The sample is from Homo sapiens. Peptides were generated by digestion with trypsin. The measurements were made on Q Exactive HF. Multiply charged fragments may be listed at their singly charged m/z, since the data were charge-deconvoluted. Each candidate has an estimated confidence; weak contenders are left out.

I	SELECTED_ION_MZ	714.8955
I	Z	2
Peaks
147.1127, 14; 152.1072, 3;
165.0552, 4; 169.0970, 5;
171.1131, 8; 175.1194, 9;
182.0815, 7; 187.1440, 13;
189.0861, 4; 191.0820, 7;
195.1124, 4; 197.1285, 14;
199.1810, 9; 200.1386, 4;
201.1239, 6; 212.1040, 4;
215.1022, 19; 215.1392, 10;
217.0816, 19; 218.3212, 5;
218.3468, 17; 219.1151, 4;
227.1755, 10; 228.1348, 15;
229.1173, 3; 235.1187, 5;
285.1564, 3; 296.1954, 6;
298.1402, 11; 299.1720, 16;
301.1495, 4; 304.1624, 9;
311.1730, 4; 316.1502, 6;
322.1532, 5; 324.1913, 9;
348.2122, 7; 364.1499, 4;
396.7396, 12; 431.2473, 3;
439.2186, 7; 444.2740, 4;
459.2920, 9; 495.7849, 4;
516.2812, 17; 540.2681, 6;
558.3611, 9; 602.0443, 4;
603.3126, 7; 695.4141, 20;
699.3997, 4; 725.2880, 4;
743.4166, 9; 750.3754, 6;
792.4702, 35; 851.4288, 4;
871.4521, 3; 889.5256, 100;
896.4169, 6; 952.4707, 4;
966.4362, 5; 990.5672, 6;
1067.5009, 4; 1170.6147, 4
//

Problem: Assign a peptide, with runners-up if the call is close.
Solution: {"(pyro)-QIVDTPPHVAAGLK": "99%"}

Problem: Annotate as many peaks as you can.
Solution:
m/z 147.11: y1
m/z 171.11: int VA
m/z 189.09: int DT-CO
m/z 195.11: int PP
m/z 197.13: a2
m/z 215.10: int VD
m/z 217.08: int DT
m/z 235.12: int PH
m/z 296.20: a3
m/z 298.14: int VDT-H2O
m/z 299.17: int VAAG
m/z 316.15: int VDT
m/z 324.19: b3
m/z 348.21: y7²⁺
m/z 396.74: y8²⁺
m/z 439.22: b4
m/z 459.29: y5
m/z 495.78: y10²⁺
m/z 540.27: b5
m/z 558.36: y6
m/z 695.41: y7
m/z 792.47: y8
m/z 889.53: y9
m/z 990.57: y10

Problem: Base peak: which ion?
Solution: The peak at m/z 889.5256 is assigned to y9, which represents the last 9 residues (PPHVAAGLK), charge 1+.

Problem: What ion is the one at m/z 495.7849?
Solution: The m/z 495.7849 peak is y10²⁺, meaning the last 10 residues (TPPHVAAGLK), charge 2+.

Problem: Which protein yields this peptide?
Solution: Splicing factor 45 (RBM17, Q96I25), residues 67 to 80.

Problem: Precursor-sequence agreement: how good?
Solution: Theory gives m/z 714.8959; the error is then -0.6 ppm.